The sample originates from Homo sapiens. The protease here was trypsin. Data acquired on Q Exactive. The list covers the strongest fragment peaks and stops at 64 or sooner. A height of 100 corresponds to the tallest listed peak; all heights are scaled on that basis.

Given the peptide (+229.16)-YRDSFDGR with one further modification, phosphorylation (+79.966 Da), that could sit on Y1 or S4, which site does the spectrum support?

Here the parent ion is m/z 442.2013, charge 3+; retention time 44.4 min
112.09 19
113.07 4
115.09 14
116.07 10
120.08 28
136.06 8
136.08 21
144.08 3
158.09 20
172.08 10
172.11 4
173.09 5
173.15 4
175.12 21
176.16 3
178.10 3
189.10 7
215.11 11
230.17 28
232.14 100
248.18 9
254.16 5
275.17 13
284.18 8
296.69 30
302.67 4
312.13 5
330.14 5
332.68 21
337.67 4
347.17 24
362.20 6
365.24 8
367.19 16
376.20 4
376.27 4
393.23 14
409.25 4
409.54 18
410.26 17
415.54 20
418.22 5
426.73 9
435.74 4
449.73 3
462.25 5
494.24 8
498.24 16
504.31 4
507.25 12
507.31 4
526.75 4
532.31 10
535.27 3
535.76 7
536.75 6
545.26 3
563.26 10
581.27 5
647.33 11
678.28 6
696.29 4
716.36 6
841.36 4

The peptide is (+229.16)-YRDS(+79.97)FDGR; the site is S4. b(2)^2+ at 275.17, b(3)^2+ at 332.68 and b(1) at 393.23: consistent with S4, not with Y1.

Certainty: 99%
Matched peaks: 112.09 is R-NH3 immonium, 120.08 is F immonium, 136.08 is Y immonium, 158.09 is y(1)-NH3, 175.12 is y(1), 215.11 is y(2)-NH3, 230.17 is whole tag, 232.14 is y(2), 275.17 is b(2)^2+, 330.14 is y(3)-NH3, 332.68 is b(3)^2+, 347.17 is y(3), 365.24 is a(1), 367.19 is b(4)-H3PO4^2+, 393.23 is b(1), 409.54 is p-H3PO4^3+, 494.24 is y(4), 498.24 is b(6)-H3PO4^2+, 526.75 is b(7)-H3PO4^2+, 532.31 is b(2)-NH3, 563.26 is y(5)-H3PO4, 647.33 is b(3)-NH3, 678.28 is y(6)-H3PO4